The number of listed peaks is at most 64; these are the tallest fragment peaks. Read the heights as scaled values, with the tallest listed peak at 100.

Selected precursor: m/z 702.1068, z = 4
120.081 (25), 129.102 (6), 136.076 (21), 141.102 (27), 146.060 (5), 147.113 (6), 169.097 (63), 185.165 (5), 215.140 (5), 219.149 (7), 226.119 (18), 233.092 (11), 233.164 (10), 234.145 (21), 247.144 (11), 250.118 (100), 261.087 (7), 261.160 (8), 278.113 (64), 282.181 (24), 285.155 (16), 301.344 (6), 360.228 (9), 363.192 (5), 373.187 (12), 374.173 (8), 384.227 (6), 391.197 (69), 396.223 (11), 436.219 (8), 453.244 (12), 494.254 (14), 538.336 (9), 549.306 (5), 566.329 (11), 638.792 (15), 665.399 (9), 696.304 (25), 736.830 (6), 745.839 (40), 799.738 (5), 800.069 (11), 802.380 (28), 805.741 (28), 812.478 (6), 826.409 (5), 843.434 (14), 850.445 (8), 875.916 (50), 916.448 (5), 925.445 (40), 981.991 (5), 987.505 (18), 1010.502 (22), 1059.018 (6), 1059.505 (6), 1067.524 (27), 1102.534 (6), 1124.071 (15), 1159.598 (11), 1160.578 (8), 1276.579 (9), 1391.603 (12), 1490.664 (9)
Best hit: NYLPAINGIVFLVDCADHSRLMESK
Match confidence: confident, 99%
PTMs: none | Monoisotopic mass: 2804.3990 Da | Explained intensity: 88% | Bonds covered: 17 of 24 | Protein match: Small COPII coat GTPase SAR1A (Sar1a, P36536) | Location: 88-112 | Precursor neutral mass: 2804.398 Da
Interpreted peaks: 147.113 (y1) | 234.145 (y2) | 850.445 (y7) | 987.505 (y8) | 494.254 (y8 2+) | 1102.534 (y9) | 1276.579 (y11) | 638.792 (y11 2+) | 1391.603 (y12) | 696.304 (y12 2+) | 1490.664 (y13) | 745.839 (y13 2+) | 802.380 (y14 2+) | 875.916 (y15 2+) | 925.445 (y16 2+) | 981.991 (y17 2+) | 1010.502 (y18 2+) | 1067.524 (y19 2+) | 1124.071 (y20 2+) | 805.741 (y22 3+) | 278.113 (b2) | 391.197 (b3) | 843.434 (b8) | 129.102 (y1-H2O) | 736.830 (y13-H2O 2+) | 916.448 (y16-H2O 2+) | 1059.018 (y19-NH3 2+) | 261.087 (b2-NH3) | 373.187 (b3-H2O) | 374.173 (b3-NH3) | 826.409 (b8-NH3) | 250.118 (a2) | 141.102 (int PA-CO) | 169.097 (int PA) | 219.149 (int VF-CO) | 233.164 (int FL-CO) | 247.144 (int VF) | 261.160 (int FL) | 282.181 (int LPA) | 285.155 (int ING) | 360.228 (int IVF) | 384.227 (int NGIV) | 396.223 (int PAIN) | 453.244 (int PAING) | 566.329 (int PAINGI) | 120.081 (immonium F) | 136.076 (immonium Y)

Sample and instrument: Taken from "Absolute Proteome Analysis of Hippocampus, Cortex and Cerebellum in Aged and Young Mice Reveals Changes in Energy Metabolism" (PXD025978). The sample was taken from Mus musculus. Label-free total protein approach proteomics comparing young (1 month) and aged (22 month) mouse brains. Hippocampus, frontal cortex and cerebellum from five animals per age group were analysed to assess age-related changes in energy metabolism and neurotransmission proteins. Sample conditions: strain: C57BL/10J; extract: SDS lysate, MED FASP LysC and trypsin digest. Enzymatic digestion was performed using trypsin. Acquisition details: instrument Q Exactive HF, fragmentation HCD.